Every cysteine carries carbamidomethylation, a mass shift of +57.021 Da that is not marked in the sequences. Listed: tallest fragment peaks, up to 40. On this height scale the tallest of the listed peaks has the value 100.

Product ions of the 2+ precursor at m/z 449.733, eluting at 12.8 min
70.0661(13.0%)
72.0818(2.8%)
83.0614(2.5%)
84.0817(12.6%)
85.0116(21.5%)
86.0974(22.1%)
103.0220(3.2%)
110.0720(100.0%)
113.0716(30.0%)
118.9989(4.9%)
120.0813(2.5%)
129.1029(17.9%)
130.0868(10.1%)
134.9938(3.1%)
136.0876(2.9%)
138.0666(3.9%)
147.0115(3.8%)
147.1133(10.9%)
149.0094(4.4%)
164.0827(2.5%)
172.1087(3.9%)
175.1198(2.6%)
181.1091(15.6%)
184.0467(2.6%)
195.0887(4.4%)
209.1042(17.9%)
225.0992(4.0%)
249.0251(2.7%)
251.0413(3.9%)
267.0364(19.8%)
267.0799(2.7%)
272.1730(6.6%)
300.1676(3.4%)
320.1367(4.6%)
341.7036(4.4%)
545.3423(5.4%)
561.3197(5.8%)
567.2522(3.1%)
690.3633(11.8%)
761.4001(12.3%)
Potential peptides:
1) HAEMLAGR(me) - 0.35
Observed mass: 897.451 Da
Identified fragments:
70.0661(13.0%) [?]
72.0818(2.8%) [?]
83.0614(2.5%) [?]
84.0817(12.6%) [?]
85.0116(21.5%) [?]
86.0974(22.1%) [imm. L/I]
103.0220(3.2%) [?]
110.0720(100.0%) [imm. H]
113.0716(30.0%) [?]
118.9989(4.9%) [?]
120.0813(2.5%) [?]
129.1029(17.9%) [?]
130.0868(10.1%) [?]
134.9938(3.1%) [?]
136.0876(2.9%) [?]
138.0666(3.9%) [?]
147.0115(3.8%) [?]
147.1133(10.9%) [?]
149.0094(4.4%) [?]
164.0827(2.5%) [?]
172.1087(3.9%) [y1-NH3]
175.1198(2.6%) [?]
181.1091(15.6%) [a2]
184.0467(2.6%) [?]
195.0887(4.4%) [?]
209.1042(17.9%) [b2]
225.0992(4.0%) [?]
249.0251(2.7%) [?]
251.0413(3.9%) [?]
267.0364(19.8%) [?]
267.0799(2.7%) [?]
272.1730(6.6%) [?]
300.1676(3.4%) [y3-NH3]
320.1367(4.6%) [b3-H2O]
341.7036(4.4%) [?]
545.3423(5.4%) [?]
561.3197(5.8%) [y5]
567.2522(3.1%) [?]
690.3633(11.8%) [y6]
761.4001(12.3%) [y7]

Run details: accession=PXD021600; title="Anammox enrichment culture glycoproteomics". Species listed for the study: Candidatus Kuenenia stuttgartensis and Candidatus Brocadia sapporoensis. Sample conditions: material: enrichment culture biomass. Digestion protease: trypsin. Spectra from Q Exactive, fragmentation method HCD.